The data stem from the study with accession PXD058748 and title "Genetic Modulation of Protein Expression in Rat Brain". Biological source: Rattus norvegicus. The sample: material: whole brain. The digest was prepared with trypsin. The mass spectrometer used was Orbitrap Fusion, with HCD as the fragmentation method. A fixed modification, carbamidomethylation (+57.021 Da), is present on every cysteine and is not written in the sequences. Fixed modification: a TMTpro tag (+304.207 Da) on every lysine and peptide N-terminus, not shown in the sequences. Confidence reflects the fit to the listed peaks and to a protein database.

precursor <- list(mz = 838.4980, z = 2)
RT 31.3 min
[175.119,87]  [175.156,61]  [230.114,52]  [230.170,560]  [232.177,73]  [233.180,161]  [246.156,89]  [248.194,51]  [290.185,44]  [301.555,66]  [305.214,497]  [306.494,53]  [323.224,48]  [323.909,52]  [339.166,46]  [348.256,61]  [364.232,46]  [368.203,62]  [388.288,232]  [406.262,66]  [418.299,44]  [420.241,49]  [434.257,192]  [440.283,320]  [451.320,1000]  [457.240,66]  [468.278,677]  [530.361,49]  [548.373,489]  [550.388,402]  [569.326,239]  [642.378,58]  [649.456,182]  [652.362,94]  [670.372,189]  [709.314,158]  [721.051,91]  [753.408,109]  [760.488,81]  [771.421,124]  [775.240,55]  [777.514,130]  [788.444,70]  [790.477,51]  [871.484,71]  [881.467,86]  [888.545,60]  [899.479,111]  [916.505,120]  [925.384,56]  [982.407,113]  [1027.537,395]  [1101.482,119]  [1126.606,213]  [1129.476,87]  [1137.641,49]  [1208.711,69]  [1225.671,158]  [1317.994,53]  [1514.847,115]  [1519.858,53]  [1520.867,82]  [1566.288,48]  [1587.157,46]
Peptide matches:
1. YTTTQQVVK [99%]
Modifications: only the fixed ones
Monoisotopic mass: 1674.9802 Da
Intensity explained: 57%
Bonds covered: 8 of 8
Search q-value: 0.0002
Protein: E3 ubiquitin-protein ligase UBR4 (Ubr4, Q2TL32)
Residues: 3567-3575
Organism: Rattus norvegicus
Residues whose order the peaks leave open: none
Ion assignments: {"y1": 451.320, "y2": 550.388, "y3": 649.456, "y4": 777.514, "y8": 1208.711, "b1": 468.278, "b2": 569.326, "b3": 670.372, "b4": 771.421, "b5": 899.479, "b6": 1027.537, "b7": 1126.606, "b8": 1225.671, "y4-NH3": 760.488, "y5-NH3": 888.545, "b3-H2O": 652.362, "b4-H2O": 753.408, "b5-H2O": 881.467, "a1": 440.283, "a3": 642.378, "a5": 871.484, "TQ internal": 230.114, "TQQV internal": 457.240, "tag ion": 305.214}
Another precursor seems to contribute: ECDESGFPK/2 at m/z 838.92, with y2 548.373, b3 709.314, b5 925.384, b6 982.407, b7 1129.476